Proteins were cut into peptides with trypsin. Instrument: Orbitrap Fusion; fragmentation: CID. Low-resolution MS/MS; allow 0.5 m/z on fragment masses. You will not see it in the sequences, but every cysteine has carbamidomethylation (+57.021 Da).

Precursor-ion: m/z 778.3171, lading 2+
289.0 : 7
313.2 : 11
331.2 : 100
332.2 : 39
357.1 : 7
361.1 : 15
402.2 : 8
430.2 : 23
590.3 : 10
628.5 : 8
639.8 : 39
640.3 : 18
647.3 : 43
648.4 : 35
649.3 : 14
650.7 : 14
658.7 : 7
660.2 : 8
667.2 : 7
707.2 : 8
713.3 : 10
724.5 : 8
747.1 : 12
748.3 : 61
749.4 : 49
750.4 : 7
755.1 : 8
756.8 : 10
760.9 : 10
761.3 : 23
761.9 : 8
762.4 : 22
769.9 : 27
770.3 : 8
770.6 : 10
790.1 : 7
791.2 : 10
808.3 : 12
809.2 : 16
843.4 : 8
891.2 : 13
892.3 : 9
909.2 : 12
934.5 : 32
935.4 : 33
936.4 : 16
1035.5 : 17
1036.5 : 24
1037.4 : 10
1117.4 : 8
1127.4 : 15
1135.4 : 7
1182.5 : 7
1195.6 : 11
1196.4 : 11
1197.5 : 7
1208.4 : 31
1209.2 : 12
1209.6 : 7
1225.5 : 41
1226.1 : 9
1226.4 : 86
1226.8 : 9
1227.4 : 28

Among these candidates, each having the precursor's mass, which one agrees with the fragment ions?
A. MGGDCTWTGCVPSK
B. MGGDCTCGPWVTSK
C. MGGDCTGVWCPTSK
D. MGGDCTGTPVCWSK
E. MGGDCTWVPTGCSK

Option A: MGGDCTWTGCVPSK.

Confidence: 0.99
Interpreted peaks: y3-H2O 313.2, y3 331.2, b4 361.1, y4 430.2, y5 590.3, y6 647.3, y7 748.3, b7-H2O 790.1, b7 808.3, b8-H2O 891.2, b8-H2O isotope 892.3, b8 909.2, y8 934.5, y9 1035.5, y10 1195.6, b11 1225.5